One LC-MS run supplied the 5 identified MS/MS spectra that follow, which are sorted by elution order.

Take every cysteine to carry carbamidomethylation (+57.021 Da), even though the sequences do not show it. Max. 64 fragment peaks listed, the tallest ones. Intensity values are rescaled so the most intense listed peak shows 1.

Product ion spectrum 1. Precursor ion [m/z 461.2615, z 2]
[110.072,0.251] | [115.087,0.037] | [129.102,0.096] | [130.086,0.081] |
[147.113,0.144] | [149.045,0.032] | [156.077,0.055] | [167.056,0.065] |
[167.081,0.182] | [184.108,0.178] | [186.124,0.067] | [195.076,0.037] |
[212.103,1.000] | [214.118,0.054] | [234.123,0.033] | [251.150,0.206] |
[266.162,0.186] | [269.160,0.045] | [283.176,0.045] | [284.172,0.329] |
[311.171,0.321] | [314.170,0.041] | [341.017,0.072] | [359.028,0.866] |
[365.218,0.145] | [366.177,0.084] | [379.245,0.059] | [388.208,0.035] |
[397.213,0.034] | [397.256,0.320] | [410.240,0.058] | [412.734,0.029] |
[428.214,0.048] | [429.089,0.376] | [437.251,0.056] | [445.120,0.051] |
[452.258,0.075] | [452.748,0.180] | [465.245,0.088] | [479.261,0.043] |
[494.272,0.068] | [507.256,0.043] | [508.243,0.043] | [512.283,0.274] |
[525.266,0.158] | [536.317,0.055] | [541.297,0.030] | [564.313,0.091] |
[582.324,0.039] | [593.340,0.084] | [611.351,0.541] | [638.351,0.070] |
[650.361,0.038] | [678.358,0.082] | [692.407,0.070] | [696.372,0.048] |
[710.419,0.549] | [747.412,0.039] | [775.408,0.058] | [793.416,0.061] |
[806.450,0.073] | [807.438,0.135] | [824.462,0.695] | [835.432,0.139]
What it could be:
- PNVVDLHK (0.99)
Molecular formula: C41H68N12O12
Peak assignments: imm H = 110.072, y1-18 = 129.102, y1-17 = 130.086, y1 = 147.113, a2 = 184.108, internal NV-28 = 186.124, b2-17 = 195.076, b2 = 212.103, internal NV = 214.118, internal LH = 251.150, y2-18 = 266.162, a3 = 283.176, y2 = 284.172, b3 = 311.171, internal VVD = 314.170, internal DLH = 366.177, y3-18 = 379.245, b7^2 = 388.208, y3 = 397.256, b4 = 410.240, y7^2 = 412.734, internal NVVD = 428.214, precursor-18^2 = 452.258, precursor-17^2 = 452.748, internal VDLH = 465.245, y4-18 = 494.272, b5-18 = 507.256, b5-17 = 508.243, y4 = 512.283, b5 = 525.266, y5-18 = 593.340, y5 = 611.351, b6 = 638.351, y6-18 = 692.407, y6 = 710.419, a7 = 747.412, b7 = 775.408, y7-18 = 806.450, y7-17 = 807.438, y7 = 824.462

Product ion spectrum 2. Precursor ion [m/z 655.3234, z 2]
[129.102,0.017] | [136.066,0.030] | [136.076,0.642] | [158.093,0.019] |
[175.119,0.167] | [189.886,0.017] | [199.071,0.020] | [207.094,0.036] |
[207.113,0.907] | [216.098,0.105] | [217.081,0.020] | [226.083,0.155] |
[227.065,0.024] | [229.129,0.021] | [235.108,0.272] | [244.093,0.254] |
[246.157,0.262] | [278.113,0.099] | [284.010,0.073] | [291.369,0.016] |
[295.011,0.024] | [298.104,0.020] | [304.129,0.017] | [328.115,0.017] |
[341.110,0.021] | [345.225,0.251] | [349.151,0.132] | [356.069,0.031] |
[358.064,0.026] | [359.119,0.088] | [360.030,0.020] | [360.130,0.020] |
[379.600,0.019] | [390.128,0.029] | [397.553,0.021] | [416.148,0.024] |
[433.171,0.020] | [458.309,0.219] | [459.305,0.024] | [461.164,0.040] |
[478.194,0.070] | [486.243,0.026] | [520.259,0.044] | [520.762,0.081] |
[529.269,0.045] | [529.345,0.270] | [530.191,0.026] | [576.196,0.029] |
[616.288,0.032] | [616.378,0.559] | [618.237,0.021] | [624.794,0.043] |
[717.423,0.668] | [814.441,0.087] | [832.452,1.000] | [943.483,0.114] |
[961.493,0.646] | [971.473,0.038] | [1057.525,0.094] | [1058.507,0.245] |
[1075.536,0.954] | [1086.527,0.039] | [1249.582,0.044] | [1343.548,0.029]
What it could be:
- AYNEDTSALVAR (0.99)
Molecular formula: C55H88N16O21
Peak assignments: imm Y = 136.076, y1-17 = 158.093, y1 = 175.119, internal DT-18 = 199.071, a2 = 207.113, internal NE-28 = 216.098, internal DT = 217.081, internal NE-18 = 226.083, y2-17 = 229.129, b2 = 235.108, internal NE = 244.093, y2 = 246.157, internal YN = 278.113, internal NED-18 = 341.110, y3 = 345.225, b3 = 349.151, internal NED = 359.119, y4 = 458.309, b4-17 = 461.164, b4 = 478.194, y10-18^2 = 529.269, y5 = 529.345, b5-17 = 576.196, y6 = 616.378, y7 = 717.423, y8-18 = 814.441, y8 = 832.452, y9-18 = 943.483, y9 = 961.493, y10-18 = 1057.525, y10-17 = 1058.507, y10 = 1075.536

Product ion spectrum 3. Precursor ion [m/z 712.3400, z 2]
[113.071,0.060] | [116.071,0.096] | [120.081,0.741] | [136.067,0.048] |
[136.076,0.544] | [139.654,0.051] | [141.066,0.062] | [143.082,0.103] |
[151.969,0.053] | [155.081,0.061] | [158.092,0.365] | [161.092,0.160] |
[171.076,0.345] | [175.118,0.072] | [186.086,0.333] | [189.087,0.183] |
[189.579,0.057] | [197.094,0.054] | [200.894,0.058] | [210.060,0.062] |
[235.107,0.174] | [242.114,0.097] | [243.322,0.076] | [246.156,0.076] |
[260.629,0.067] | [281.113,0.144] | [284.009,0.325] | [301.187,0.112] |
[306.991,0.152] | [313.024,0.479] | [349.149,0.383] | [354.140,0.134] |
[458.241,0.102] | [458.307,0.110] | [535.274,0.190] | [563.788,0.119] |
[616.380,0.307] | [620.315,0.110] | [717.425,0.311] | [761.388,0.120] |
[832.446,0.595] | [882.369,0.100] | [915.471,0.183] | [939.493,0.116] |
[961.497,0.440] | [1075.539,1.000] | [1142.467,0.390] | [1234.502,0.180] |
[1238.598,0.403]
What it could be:
- NAYNEDTSALVAR (0.90)
Molecular formula: C59H94N18O23
Peak assignments: imm Y = 136.076, a2 = 158.092, internal TS-28 = 161.092, internal TS-18 = 171.076, y1 = 175.118, b2 = 186.086, internal TS = 189.087, internal AY = 235.107, y2 = 246.156, b3 = 349.149, y4 = 458.307, y6 = 616.380, y7 = 717.425, y8 = 832.446, y9 = 961.497, y10 = 1075.539, y11 = 1238.598

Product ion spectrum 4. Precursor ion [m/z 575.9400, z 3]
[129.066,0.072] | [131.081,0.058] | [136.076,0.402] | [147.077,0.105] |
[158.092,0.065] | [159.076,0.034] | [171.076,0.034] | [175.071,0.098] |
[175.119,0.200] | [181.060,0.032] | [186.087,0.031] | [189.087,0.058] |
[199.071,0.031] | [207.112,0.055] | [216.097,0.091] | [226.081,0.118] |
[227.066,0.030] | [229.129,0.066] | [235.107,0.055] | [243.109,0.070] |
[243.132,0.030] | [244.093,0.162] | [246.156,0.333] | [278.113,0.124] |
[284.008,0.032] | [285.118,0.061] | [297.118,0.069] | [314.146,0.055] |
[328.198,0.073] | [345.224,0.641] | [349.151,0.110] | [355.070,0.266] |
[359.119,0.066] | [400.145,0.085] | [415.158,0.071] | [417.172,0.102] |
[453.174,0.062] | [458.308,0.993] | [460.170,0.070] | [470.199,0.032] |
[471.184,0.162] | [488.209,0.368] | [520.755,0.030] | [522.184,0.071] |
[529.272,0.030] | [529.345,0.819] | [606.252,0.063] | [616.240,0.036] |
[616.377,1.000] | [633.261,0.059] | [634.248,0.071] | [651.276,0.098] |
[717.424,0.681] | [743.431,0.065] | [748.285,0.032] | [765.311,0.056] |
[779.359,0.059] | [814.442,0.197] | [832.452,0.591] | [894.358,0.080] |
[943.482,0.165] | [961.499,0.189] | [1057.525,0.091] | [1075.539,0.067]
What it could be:
- SSQNAYNEDTSALVAR (0.99)
Molecular formula: C70H112N22O29
Peak assignments: internal SA-28 = 131.081, imm Y = 136.076, a2 = 147.077, y1-17 = 158.092, internal SA = 159.076, internal TS-18 = 171.076, b2 = 175.071, y1 = 175.119, internal NA = 186.087, internal TS = 189.087, internal AY-28 = 207.112, internal SQ = 216.097, internal NE-18 = 226.081, y2-17 = 229.129, internal AY = 235.107, internal QN = 243.109, internal NE = 244.093, y2 = 246.156, internal YN = 278.113, b3-18 = 285.118, internal QNA = 314.146, y3-17 = 328.198, y3 = 345.224, internal NAY = 349.151, internal NED = 359.119, b4-17 = 400.145, b4 = 417.172, y4 = 458.308, internal NEDT = 460.170, b5-18 = 470.199, b5-17 = 471.184, b5 = 488.209, internal YNED = 522.184, y10-18^2 = 529.272, y5 = 529.345, y6 = 616.377, b6-18 = 633.261, b6-17 = 634.248, b6 = 651.276, y7 = 717.424, b7-17 = 748.285, b7 = 765.311, y8-18 = 814.442, y8 = 832.452, b8 = 894.358, y9-18 = 943.482, y9 = 961.499, y10-18 = 1057.525, y10 = 1075.539

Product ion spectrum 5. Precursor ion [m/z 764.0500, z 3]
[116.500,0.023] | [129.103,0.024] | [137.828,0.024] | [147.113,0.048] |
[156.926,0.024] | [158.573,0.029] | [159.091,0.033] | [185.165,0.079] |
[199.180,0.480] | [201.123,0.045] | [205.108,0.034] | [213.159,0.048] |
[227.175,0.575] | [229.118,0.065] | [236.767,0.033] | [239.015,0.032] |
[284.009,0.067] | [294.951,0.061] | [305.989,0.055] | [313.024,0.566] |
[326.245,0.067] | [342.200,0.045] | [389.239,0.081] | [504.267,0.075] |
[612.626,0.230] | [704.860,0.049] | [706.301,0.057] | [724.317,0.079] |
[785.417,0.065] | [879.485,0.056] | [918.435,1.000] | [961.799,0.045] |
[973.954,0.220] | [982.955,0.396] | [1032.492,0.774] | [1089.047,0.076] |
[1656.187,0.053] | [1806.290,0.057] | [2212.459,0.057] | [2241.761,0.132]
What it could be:
- ILVEPDTDEQRDYVIDLEK (0.90)
Molecular formula: C100H160N24O37
Peak assignments: y1-18 = 129.103, y1 = 147.113, internal LV-28 = 185.165, a2 = 199.180, internal VE-28 = 201.123, internal LV = 213.159, b2 = 227.175, internal VE = 229.118, b3 = 326.245, internal LVE = 342.200, y3 = 389.239, y4 = 504.267, y7 = 879.485, y15^2 = 918.435, y16-18^2 = 973.954, y16^2 = 982.955, y17^2 = 1032.492

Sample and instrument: The biological material was derived from Homo sapiens. For these spectra the fragmentation method was HCD.